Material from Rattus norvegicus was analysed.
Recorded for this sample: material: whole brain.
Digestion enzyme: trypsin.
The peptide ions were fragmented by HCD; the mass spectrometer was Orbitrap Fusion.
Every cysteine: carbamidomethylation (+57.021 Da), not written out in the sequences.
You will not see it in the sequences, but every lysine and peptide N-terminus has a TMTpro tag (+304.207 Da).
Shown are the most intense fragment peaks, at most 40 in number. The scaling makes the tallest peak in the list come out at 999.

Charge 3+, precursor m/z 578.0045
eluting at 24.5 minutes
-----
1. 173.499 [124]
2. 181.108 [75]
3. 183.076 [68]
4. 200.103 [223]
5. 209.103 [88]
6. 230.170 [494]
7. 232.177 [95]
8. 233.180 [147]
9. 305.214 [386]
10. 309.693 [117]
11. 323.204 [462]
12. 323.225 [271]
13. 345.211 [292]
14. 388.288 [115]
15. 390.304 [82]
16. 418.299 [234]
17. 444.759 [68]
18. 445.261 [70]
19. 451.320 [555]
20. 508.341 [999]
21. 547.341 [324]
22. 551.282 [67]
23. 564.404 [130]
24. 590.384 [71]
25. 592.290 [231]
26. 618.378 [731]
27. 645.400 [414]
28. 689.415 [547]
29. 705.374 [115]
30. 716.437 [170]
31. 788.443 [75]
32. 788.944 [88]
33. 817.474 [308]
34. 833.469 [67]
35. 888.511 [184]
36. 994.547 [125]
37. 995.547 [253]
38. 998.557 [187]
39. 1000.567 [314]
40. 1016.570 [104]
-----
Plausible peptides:
* LEAAQAQAHGK (99%)
Molecular formula: C63[13C]14H128N18[15N]4O22
Error: -0.5 ppm
Bond coverage: 10 of 10
Order taken from the database: none
Peak labels: [(181.108, "AH-CO internal"), (200.103, "AQ internal"), (209.103, "AH internal"), (305.214, "whole tag"), (323.204, "y3^2+"), (390.304, "a1"), (418.299, "b1"), (451.320, "y1"), (508.341, "y2"), (547.341, "b2"), (590.384, "a3"), (618.378, "b3"), (645.400, "y3"), (689.415, "b4"), (716.437, "y4"), (817.474, "b5"), (888.511, "b6"), (998.557, "b7-H2O"), (1016.570, "b7")]